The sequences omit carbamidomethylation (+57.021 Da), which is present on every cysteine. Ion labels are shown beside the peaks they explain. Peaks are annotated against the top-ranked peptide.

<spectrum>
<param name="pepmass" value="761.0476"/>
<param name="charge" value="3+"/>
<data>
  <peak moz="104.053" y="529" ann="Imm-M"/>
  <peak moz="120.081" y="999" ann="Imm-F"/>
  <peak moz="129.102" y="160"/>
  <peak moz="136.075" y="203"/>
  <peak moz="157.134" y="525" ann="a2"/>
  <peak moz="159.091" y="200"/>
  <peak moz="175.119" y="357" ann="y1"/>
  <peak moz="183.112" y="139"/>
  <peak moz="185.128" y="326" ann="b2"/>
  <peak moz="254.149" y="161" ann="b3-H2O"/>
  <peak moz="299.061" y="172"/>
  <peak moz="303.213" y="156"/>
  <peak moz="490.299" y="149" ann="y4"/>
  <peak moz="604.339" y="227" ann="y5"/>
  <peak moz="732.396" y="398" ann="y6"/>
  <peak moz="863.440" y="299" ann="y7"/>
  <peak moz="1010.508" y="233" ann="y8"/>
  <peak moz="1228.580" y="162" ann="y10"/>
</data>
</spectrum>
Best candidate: ALSTPENGVALSMFMQNTLTR (prob. 0.90)
Molecular formula: C97H161N27O32S2 | Theoretical neutral mass: 2280.1242 Da | Bond coverage: 8 of 20 | Measured neutral mass: 2280.121 Da | Order not fixed by the main ion series: A1-L2, S3-L11, S12-M13, T18-T20

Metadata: In terms of species, the sample is from Rattus norvegicus. Conditions of this sample: method: nanoLC-MS/MS, data-dependent acquisition, label-free. Protein digestion was performed with trypsin.